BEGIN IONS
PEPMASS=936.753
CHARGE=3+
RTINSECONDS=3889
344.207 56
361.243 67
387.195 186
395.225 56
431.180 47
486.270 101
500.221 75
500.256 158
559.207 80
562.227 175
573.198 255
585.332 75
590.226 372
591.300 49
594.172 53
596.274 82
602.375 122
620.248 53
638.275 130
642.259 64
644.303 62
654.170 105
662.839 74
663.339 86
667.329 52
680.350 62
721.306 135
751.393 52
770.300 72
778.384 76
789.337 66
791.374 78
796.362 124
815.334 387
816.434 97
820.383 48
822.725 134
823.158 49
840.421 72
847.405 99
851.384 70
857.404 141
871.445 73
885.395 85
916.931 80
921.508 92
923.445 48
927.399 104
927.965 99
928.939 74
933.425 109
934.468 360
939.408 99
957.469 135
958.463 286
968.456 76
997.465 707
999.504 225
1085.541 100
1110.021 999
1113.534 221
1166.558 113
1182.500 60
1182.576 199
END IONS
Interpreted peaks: y19++ = 1110.02, y17++ = 997.47, b7 = 815.33, b5 = 590.23, b5-NH3 = 573.20, y8 = 999.50, y3 = 387.20, a5 = 562.23, y8++ = 500.26, internal-PQPGEE = 638.28, y20++ = 1166.56, y4 = 486.27, y14-NH3++ = 847.41, y11++ 13C = 663.34, y13++ = 791.37, y5 = 585.33, y11++ = 662.84
Peptide matches: {"SC[Carbamidomethyl]DNIPQPGEEPC[Carbamidomethyl]PLDPWMVVPDR": "strong"}
PTMs: carbamidomethylation on C2 and carbamidomethylation on C13 | Molecular formula: C120H182N32O40S3 | Matched intensity: 48% | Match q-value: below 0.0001

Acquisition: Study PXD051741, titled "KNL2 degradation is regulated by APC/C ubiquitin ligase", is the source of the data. The biological material was derived from Arabidopsis thaliana. Sample conditions: extract: IgG bead affinity purification, in-gel tryptic digest. The sample was digested using trypsin. Instrument: maXis.